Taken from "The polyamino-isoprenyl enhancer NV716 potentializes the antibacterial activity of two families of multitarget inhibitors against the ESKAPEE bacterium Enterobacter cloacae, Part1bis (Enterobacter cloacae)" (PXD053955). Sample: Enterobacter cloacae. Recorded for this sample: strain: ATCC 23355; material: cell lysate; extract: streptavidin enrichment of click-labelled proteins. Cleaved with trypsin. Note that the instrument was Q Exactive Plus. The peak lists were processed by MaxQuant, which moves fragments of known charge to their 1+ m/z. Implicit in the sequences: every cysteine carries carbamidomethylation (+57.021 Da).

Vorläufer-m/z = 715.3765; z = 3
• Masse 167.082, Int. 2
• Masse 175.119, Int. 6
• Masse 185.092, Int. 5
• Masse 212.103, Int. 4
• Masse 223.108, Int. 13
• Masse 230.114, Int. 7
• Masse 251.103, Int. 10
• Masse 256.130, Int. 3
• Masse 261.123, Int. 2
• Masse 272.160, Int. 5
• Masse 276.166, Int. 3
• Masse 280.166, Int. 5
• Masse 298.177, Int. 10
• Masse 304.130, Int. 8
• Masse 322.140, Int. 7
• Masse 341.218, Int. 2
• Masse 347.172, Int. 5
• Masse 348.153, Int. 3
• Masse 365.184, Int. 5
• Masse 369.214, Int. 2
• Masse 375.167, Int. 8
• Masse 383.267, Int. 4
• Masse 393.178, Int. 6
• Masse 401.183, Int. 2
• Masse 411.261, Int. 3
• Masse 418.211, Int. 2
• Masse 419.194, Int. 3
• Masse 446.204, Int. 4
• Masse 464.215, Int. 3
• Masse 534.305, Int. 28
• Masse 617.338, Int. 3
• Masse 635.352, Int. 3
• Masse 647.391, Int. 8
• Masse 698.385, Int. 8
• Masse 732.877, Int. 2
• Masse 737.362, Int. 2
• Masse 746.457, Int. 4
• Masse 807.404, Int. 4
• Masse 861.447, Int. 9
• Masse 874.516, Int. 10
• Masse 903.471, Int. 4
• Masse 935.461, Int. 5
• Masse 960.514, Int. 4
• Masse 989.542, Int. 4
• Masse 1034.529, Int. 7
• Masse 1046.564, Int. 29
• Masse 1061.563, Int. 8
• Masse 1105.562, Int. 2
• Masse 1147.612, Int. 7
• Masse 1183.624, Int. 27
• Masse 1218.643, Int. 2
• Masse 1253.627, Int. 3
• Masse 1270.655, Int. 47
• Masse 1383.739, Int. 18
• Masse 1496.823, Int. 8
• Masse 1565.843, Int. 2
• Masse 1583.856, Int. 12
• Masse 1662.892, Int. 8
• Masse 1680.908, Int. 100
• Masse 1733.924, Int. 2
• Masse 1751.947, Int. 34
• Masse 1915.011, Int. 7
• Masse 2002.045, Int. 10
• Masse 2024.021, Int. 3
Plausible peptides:
1. AASYAPSLISHGDQVLPYVR: 0.99
Molecular formula: C97H150N26O29 | Monoisotopic mass: 2143.1062 Da | Mass error: +0.7 ppm | Backbone bonds with an ion: 16 of 19 | Residues whose order the peaks leave open: P17-V19
Ions assigned:
internal PS-H2O	167.08
y1	175.12
internal PS	185.09
b3-H2O	212.10
internal SY-CO	223.11
b3	230.11
internal SY	251.10
internal APS	256.13
internal PY	261.12
internal PSL-H2O	280.17
internal PSL	298.18
internal ASY-H2O	304.13
internal ASY	322.14
internal QVL	341.22
a4	365.18
internal APSL	369.21
b4-H2O	375.17
b4	393.18
internal PSLI	411.26
internal SYAP	419.19
b5-H2O	446.20
b5	464.22
y4	534.31
internal PSLISH	635.35
y5	647.39
y6	746.46
y7	874.52
y8	989.54
y9	1046.56
y10	1183.62
y11-NH3	1253.63
y11	1270.66
y12	1383.74
y13	1496.82
y14-H2O	1565.84
y14	1583.86
y15-H2O	1662.89
y15	1680.91
y16-H2O	1733.92
y16	1751.95
y17	1915.01
y18	2002.05